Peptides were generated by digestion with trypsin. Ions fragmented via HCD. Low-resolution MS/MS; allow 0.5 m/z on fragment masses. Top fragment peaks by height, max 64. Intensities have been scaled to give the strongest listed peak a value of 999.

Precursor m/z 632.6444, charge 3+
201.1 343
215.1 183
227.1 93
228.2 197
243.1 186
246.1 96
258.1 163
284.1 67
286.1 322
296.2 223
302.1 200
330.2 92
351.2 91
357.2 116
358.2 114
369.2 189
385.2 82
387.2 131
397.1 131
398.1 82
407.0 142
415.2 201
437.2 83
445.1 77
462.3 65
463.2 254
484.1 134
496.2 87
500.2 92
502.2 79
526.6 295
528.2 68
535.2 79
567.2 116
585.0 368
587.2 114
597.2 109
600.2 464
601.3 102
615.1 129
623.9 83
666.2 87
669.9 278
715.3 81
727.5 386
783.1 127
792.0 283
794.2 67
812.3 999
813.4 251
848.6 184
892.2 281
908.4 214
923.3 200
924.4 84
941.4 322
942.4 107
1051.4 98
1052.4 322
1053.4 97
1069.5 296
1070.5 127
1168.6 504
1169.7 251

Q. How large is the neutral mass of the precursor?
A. From (m/z − 1.00728) × 3 we get 1894.911 Da.

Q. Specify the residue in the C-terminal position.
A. K (lysine).

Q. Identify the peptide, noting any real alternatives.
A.
  ISLEDGIVQEPDHGC[Carbamidomethyl]VK | 99%

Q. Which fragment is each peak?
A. 812.3 is y7, 1168.6 is y10, 600.2 is y5, 727.5 is y13^2+, 585.0 is y10^2+, 201.1 is b2, 286.1 is a3, 1052.4 is y9-NH3, 941.4 is y8, 1069.5 is y9, 792.0 is y14^2+, 892.2 is y16^2+, 669.9 is y12^2+, 463.2 is y4, 1169.7 is y10 13C, 813.4 is y7 13C, 296.2 is b3-H2O, 228.2 is y2-H2O, 848.6 is y15^2+, 615.1 is b6, 1070.5 is y9 13C, 597.2 is b6-H2O, 942.4 is y8 13C, 601.3 is y5 13C, 1051.4 is y9-H2O, 1053.4 is y9-NH3 13C, 246.1 is y2, 715.3 is y6, 535.2 is y9^2+, 445.1 is y4-H2O, 528.2 is y14^3+, 794.2 is y7-H2O, 462.3 is y8-H2O^2+